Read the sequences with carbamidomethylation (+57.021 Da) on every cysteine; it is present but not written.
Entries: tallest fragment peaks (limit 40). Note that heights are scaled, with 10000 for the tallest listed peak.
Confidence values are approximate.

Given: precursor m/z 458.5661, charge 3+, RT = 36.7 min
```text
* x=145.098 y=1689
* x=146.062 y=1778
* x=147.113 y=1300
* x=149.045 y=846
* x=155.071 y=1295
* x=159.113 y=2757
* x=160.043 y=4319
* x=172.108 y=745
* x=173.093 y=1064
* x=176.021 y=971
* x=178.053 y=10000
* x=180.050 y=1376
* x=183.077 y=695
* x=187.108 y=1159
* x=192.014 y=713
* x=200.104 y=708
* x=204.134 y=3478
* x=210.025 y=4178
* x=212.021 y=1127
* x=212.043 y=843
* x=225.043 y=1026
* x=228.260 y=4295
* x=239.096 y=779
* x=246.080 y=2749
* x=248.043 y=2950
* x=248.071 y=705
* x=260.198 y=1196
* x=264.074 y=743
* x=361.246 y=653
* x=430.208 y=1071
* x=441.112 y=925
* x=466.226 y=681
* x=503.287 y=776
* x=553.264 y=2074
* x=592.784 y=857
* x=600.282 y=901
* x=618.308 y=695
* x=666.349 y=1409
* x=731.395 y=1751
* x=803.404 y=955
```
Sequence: ATQAAQHISFDGK (0.99)
Mods: none; Calculated monoisotopic mass: 1372.6735 Da; Intensity explained: 21%; Cleavages seen: 7 of 12; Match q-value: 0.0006; Precursor neutral mass: 1372.676 Da
Ions assigned:
145.098: a2
147.113: y1
173.093: b2
187.108: y2-NH3
204.134: y2
466.226: y4
553.264: y5
592.784: y11-NH3++
666.349: y6
803.404: y7

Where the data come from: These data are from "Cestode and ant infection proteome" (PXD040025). The sample was taken from Temnothorax nylanderi. Digestion of the proteins employed trypsin. Peptides were fragmented with HCD and the spectra were recorded on Q Exactive HF.